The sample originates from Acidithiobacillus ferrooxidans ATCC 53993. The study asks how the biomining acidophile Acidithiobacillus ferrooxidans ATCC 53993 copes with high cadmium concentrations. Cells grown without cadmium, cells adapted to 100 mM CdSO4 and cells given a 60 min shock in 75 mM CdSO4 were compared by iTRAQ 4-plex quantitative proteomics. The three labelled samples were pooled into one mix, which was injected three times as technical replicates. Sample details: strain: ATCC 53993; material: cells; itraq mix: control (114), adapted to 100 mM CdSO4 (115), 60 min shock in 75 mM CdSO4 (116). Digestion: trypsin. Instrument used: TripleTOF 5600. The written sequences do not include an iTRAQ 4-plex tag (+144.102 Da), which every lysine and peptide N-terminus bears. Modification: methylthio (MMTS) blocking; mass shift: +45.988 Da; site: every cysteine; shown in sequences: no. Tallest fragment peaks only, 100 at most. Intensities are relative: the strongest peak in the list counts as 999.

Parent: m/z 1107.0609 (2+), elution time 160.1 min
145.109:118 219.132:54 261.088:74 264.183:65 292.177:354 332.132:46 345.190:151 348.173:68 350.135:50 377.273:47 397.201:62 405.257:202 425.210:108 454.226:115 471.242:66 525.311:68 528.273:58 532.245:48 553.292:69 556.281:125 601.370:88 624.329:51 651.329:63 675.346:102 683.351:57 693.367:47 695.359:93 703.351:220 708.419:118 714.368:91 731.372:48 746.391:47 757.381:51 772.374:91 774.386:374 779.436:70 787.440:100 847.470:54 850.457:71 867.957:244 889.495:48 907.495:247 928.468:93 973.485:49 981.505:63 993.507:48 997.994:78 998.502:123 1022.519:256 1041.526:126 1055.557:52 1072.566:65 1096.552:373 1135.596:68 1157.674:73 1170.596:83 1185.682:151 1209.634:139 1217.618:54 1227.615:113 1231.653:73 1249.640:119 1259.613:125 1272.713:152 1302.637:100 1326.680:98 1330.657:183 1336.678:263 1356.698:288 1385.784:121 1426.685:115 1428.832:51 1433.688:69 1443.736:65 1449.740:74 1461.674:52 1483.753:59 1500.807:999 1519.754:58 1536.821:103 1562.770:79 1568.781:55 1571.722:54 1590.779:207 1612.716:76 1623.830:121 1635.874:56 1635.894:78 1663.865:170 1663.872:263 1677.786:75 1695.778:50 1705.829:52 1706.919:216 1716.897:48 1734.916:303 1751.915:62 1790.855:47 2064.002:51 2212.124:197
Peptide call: FLPVADREISIDYAMESL - confident, 99%
Chemical formula: C97[13C]3H157N22[15N]O31S; Theoretical neutral mass: 2212.1208 Da; Bond coverage: 14 of 17; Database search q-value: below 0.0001; Protein: Fructose-bisphosphate aldolase (DN052_07805, A0A2W1KP96); Protein's organism: Acidithiobacillus ferrooxidans
Matched peaks: 145.109 intact tag, 219.132 y2, 264.183 a1, 292.177 b1, 348.173 y3, 350.135 int DYA, 377.273 a2, 405.257 b2, 532.245 y5-18, 601.370 b4, 787.440 b6, 867.957 b14^2, 997.994 b16^2, 998.502 b16^2 M+1, 1041.526 b17^2, 1055.557 b8-17, 1072.566 b8, 1157.674 a9, 1185.682 b9, 1272.713 b10, 1385.784 b11, 1426.685 y12, 1500.807 b12, 1612.716 y14, 1635.874 a13, 1663.872 b13, 1706.919 a14, 1716.897 b14-18, 1734.916 b14, 1790.855 y16-18, 2064.002 b17-18
Further peaks fit a co-eluting peptide: AEPNFAPGLEGVAATQSSISNIDGAAGLLSYR (3+, m/z 1107.57): 425.210 y3, 556.281 b4, 703.351 b5, 774.386 b6, 779.436 y7, 907.495 y9, 1022.519 y10, 1249.640 y12, 1326.680 b12, 1336.678 y13, 1623.830 y16